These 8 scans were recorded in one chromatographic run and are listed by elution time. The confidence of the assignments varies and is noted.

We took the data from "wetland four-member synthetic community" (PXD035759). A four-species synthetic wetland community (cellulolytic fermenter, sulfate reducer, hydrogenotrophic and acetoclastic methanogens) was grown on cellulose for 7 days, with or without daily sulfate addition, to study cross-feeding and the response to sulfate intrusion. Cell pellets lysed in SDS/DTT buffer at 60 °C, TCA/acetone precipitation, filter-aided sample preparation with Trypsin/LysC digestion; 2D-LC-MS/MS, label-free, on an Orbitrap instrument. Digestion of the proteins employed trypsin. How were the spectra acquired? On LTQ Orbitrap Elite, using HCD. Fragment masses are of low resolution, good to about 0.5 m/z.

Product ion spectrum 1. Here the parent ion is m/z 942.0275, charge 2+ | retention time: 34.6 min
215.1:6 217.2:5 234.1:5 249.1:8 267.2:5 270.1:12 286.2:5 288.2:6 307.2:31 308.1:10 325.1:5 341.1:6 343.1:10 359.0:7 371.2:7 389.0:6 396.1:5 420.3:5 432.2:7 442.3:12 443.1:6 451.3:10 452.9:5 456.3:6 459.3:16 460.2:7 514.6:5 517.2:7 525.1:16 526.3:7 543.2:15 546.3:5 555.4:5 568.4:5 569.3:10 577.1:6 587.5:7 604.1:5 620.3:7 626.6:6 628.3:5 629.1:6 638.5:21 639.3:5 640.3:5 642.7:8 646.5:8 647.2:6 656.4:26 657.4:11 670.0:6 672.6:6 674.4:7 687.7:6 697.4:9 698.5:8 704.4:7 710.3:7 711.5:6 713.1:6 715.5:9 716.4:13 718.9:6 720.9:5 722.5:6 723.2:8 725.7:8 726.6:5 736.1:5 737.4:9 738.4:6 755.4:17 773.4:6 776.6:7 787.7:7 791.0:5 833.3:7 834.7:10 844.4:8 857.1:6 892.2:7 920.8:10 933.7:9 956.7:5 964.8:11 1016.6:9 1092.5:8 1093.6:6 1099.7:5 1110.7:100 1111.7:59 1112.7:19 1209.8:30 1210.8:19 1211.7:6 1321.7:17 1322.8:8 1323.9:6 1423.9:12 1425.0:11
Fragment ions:
217.2	b2
343.1	b4-H2O
371.2	y3-H2O
432.2	a5
442.3	b5-H2O
543.2	b6-H2O
646.5	a7
656.4	b7-H2O
674.4	b7
697.4	y6-H2O
715.5	y6
755.4	b8-H2O
773.4	b8
956.7	y8
1110.7	y10
1111.7	y10 iso1
1209.8	y11
1210.8	y11 iso1
1423.9	y13
1425.0	y13 iso1
Top hit: TN[Deamidated]GSVTIVPGIQPTKELK (very likely, 95%)

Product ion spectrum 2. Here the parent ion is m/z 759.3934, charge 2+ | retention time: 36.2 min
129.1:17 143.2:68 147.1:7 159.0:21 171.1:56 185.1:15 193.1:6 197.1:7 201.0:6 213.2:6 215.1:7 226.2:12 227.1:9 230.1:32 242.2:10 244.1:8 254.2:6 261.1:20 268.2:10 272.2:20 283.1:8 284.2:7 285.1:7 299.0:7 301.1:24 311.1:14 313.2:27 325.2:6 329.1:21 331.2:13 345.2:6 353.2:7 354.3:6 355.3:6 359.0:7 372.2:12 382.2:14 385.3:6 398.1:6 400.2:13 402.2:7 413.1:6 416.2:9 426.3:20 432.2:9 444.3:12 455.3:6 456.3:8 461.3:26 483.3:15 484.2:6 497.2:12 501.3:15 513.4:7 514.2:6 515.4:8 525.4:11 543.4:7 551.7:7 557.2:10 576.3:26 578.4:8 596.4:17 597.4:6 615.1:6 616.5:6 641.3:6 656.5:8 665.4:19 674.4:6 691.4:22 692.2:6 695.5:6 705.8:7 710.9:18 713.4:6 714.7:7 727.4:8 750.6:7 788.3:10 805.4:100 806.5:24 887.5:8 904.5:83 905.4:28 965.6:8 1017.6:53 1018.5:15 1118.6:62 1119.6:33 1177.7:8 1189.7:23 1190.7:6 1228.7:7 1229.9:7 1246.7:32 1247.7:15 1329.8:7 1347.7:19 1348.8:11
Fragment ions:
129.1	y1-H2O
143.2	a2
147.1	y1
171.1	b2
244.1	a3 or y2-NH3
254.2	b3-H2O
261.1	y2
272.2	b3
311.1	b4-H2O
329.1	b4
372.2	a5
382.2	b5-H2O
400.2	b5
444.3	y4-NH3
461.3	y4
483.3	b6-H2O
501.3	b6
576.3	y5
596.4	b7-H2O
597.4	b7-H2O iso1
691.4	y6
695.5	b8-H2O
713.4	b8
750.6	precursor-H2O 2+
805.4	y7
806.5	y7 iso1
887.5	y8-NH3
904.5	y8
905.4	y8 iso1
1017.6	y9
1018.5	y9 iso1
1118.6	y10
1119.6	y10 iso1
1189.7	y11
1190.7	y11 iso1
1228.7	y12-H2O
1246.7	y12
1247.7	y12 iso1
1329.8	y13-H2O
1347.7	y13
1348.8	y13 iso1
Top hit: AVTGATLVNDDSLNK (near certain, 99%)

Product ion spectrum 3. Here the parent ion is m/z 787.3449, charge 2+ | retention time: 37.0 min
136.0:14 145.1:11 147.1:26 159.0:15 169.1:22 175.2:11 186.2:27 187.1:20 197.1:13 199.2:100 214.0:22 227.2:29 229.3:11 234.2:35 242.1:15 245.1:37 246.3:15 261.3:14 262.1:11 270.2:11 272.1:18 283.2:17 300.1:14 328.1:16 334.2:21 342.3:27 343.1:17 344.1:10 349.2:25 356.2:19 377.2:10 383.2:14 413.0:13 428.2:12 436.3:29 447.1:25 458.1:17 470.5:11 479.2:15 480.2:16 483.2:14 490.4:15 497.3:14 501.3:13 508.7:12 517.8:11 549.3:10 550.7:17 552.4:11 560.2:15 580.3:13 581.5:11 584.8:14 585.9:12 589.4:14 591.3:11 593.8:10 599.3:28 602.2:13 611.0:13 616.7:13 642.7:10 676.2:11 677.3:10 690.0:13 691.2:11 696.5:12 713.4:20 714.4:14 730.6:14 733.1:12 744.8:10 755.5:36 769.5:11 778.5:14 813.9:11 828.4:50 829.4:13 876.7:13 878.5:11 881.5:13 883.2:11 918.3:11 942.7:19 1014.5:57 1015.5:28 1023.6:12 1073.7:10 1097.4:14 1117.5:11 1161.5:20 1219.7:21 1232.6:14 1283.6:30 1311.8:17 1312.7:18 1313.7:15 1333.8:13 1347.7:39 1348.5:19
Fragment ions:
136.0	imm Y
147.1	y1
159.0	imm W
199.2	a2
227.2	b2
234.2	y2
342.3	b3
349.2	y3
436.3	y4
560.2	b5
599.3	y5
713.4	y6
778.5	precursor-H2O 2+
828.4	y7
829.4	y7 iso1
1014.5	y8
1015.5	y8 iso1
1161.5	y9
1232.6	y10
1347.7	y11
1348.5	y11 iso1
Top hit: LLDAM[Oxidation]WN[Deamidated]NYSDSK (toss-up, 60%); alternatively LLDAM[Oxidation]WNN[Deamidated]YSDSK (long shot, 35%)
The site of the modification is ambiguous.

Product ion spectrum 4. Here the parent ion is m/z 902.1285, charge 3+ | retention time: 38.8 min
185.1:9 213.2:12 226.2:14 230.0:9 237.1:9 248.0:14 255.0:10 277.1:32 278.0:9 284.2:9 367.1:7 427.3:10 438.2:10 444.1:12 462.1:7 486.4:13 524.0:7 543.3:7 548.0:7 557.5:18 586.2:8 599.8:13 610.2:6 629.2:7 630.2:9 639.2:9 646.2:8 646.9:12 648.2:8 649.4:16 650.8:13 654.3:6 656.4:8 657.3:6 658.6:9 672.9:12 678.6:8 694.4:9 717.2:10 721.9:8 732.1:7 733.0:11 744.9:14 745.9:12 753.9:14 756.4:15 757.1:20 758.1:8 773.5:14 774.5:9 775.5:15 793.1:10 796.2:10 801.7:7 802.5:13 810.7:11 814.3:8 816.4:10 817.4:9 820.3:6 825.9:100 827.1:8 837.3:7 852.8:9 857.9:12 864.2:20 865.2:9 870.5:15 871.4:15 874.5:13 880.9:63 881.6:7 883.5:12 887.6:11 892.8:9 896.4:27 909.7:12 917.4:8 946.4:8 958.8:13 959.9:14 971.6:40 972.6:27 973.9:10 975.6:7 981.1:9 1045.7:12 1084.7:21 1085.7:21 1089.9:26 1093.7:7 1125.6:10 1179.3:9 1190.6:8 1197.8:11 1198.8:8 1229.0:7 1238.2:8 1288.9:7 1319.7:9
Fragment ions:
230.0	b2
248.0	y2
438.2	b4-NH3 or b8 2+
486.4	y9 2+
557.5	y5
694.4	b13-H2O 2+
753.9	b14 2+
810.7	b15 2+
825.9	y23 3+
870.5	y8
917.4	b17 2+
946.4	b9 or b18 2+
958.8	y18 2+
971.6	y9
972.6	y9 iso1
1084.7	y10
1089.9	y20 2+
1125.6	y21 2+
1179.3	b22 2+
1197.8	y11
1198.8	y11 iso1
Top hit: DNPKAM[Oxidation]DSAVNDMTLITGQKPIVTK as its M+1 isotope (very likely, 90%); alternatively DNPKAMDSAVNDM[Oxidation]TLITGQKPIVTK as its M+1 isotope (long shot, 10%)
The site of the modification is ambiguous.

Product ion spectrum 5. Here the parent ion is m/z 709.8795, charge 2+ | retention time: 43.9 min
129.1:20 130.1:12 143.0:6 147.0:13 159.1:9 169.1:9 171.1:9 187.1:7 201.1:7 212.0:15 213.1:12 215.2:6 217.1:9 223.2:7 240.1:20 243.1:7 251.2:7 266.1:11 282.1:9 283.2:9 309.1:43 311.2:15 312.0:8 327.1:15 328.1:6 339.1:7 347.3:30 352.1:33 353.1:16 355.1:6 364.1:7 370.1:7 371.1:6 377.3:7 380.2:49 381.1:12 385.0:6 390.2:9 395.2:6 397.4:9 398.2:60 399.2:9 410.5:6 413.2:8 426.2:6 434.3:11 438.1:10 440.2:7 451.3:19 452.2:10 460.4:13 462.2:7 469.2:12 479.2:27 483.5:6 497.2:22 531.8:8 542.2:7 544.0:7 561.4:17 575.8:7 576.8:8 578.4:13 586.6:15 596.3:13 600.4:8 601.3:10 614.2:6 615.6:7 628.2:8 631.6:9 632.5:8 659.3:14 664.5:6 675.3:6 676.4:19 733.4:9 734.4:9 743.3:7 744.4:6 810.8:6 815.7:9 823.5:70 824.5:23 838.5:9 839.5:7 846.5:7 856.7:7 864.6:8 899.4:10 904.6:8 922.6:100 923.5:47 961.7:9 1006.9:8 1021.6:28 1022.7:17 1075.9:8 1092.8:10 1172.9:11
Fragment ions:
129.1	y1-H2O
147.0	y1
169.1	b2
212.0	a3
240.1	b3
309.1	b4-H2O
327.1	b4
347.3	y3
380.2	b5-H2O
381.1	b5-H2O iso1
398.2	b5
399.2	b5 iso1
460.4	y4
469.2	a6
479.2	b6-H2O
497.2	b6
561.4	y5
596.3	b7
676.4	y6
743.3	b8
823.5	y7
824.5	y7 iso1
904.6	y8-H2O
922.6	y8
923.5	y8 iso1
1021.6	y9
1022.7	y9 iso1
1092.8	y10
Top hit: D[Dehydrated]AASAVVFDTLTVK (very likely, 85%); alternatively something unlisted (long shot, 15%)

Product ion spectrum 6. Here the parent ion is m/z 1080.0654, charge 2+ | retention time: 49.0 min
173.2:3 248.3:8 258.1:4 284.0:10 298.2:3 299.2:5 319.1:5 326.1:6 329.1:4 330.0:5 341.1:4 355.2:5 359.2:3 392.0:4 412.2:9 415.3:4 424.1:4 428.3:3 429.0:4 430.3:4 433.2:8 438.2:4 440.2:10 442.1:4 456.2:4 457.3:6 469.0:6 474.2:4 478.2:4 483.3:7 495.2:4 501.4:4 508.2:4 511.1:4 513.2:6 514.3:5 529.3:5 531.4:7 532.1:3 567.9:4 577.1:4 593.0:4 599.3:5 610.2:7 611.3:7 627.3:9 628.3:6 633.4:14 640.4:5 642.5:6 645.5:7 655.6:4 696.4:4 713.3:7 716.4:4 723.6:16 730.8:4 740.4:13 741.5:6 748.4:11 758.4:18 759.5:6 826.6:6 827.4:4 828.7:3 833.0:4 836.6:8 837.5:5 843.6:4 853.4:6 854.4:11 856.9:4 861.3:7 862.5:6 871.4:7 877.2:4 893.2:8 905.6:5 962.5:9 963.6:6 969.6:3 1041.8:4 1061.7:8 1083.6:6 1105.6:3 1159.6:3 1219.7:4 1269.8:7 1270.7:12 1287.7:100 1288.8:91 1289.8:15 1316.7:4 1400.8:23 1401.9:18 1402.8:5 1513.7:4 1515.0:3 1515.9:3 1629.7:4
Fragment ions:
173.2	b2
248.3	y2
284.0	b3-H2O
412.2	b4-H2O
415.3	y4-H2O
430.3	b4
433.2	y4
513.2	b5-H2O
529.3	y5-NH3
627.3	b6-H2O
633.4	y6
645.5	b6
740.4	b7-H2O
748.4	y7
758.4	b7
759.5	b7 iso1
853.4	b8-H2O
854.4	b8-NH3
871.4	b8
962.5	y9
963.6	y9 iso1
1061.7	y10
1270.7	y12-NH3
1287.7	y12
1288.8	y12 iso1
1400.8	y13
1401.9	y13 iso1
Top hit: ATEQTNLLPEVTIDSLNATK as its M+1 isotope (near certain, 99%)

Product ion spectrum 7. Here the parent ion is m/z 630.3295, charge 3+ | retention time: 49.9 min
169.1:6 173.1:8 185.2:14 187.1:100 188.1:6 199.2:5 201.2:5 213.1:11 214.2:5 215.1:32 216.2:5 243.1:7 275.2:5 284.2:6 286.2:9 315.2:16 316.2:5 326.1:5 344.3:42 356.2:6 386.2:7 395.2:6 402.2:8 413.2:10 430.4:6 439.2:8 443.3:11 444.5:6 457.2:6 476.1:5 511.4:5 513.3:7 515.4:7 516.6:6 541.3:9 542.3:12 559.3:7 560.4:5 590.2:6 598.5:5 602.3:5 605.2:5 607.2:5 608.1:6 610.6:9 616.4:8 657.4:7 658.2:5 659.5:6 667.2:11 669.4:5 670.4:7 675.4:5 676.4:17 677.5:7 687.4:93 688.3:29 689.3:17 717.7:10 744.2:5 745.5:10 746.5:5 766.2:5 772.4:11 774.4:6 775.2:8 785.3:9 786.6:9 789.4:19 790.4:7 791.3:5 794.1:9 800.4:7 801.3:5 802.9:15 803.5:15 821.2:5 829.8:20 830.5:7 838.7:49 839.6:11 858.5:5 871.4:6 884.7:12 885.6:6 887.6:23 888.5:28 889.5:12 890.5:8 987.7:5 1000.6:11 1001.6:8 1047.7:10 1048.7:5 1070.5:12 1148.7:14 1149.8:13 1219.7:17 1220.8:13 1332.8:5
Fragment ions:
185.2	a2
213.1	b2
275.2	y2
284.2	b3
344.3	y6 2+
386.2	y3-H2O
413.2	b4
515.4	y4-H2O
541.3	y10-H2O 2+
542.3	b5-H2O
590.2	y5
657.4	b6-H2O
670.4	y6-NH3
675.4	b6
687.4	y6
688.3	y6 iso1
772.4	b7-NH3
789.4	b7
790.4	b7 iso1
794.1	y14-H2O 2+
800.4	y7
802.9	y14 2+
838.7	y15 2+
887.6	y8
888.5	b8
889.5	b8 iso1
1000.6	y9
Top hit: VLAEFDNVLSIPGEEQK as its M+1 isotope (near certain, 99%)

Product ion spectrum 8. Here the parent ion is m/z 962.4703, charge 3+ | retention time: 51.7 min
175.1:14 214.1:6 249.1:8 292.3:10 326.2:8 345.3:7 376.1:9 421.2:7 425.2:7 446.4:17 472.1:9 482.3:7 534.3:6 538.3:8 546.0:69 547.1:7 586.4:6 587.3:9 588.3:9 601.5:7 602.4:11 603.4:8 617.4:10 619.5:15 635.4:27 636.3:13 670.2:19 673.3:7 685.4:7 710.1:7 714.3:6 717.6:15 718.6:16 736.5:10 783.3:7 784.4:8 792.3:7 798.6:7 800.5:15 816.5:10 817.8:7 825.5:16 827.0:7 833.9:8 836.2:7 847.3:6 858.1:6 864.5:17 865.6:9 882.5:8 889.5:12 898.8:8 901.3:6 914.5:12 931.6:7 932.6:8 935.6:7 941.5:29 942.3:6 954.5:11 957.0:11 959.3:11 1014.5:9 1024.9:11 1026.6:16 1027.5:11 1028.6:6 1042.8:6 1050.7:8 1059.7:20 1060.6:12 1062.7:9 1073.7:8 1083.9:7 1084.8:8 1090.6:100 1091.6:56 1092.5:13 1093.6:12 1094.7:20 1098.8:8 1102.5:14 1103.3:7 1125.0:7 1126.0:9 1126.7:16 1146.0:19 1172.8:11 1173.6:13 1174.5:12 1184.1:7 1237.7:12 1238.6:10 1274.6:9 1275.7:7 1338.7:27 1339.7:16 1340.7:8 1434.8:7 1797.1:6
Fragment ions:
175.1	y1
292.3	b2
345.3	y3
421.2	b3
446.4	y4
534.3	b4
546.0	y10 2+
602.4	y6
617.4	b5-H2O
635.4	b5
636.3	b5 iso1
710.1	b12 2+
717.6	y7
864.5	y8
865.6	y8 iso1
898.8	b15 2+
932.6	a8
1059.7	b9
1060.6	b9 iso1
1090.6	y10
1091.6	y10 iso1
1126.0	y20 2+
1172.8	b10
Top hit: YKELTPDLVIMDITM[Dioxidation]PEM[Oxidation]DGVTAVR (very likely, 90%)